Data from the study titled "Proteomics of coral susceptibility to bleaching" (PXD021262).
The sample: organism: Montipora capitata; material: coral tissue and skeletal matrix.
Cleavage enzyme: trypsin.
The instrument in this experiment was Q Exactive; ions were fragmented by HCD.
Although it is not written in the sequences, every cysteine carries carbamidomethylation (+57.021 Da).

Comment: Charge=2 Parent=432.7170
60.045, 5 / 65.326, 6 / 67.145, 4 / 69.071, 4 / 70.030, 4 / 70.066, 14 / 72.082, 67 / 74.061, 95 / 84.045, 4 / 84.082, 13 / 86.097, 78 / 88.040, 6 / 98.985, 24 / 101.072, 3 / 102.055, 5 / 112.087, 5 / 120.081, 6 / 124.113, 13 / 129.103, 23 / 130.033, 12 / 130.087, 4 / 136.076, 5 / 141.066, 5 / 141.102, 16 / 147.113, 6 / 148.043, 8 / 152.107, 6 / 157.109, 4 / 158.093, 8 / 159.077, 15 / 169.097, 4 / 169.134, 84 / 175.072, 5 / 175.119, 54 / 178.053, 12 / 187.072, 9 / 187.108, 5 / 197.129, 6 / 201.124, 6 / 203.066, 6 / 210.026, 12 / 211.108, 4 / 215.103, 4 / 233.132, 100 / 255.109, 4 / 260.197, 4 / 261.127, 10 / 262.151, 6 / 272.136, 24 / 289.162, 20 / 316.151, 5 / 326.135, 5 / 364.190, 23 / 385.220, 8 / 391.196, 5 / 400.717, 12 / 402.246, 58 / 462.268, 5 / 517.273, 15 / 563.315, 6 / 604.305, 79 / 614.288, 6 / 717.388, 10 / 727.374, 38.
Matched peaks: {"60.045": "immonium S", "86.097": "immonium L/I", "88.040": "immonium D", "112.087": "immonium R-NH3", "157.109": "y1-H2O", "158.093": "y1-NH3", "175.072": "int SD-CO", "175.119": "y1", "197.129": "b2-CH4SO", "201.124": "int IS", "203.066": "int SD", "233.132": "a2", "261.127": "b2", "272.136": "y2-NH3", "289.162": "y2", "316.151": "int ISD", "385.220": "y3-NH3", "400.717": "parent-CH4SO^2+", "402.246": "y3", "517.273": "y4", "604.305": "y5", "717.388": "y6"}
Proposed sequence: M[Oxidation]ISDINR
Certainty: 0.50
Other contenders: M[Oxidation]LSDLNR - 0.50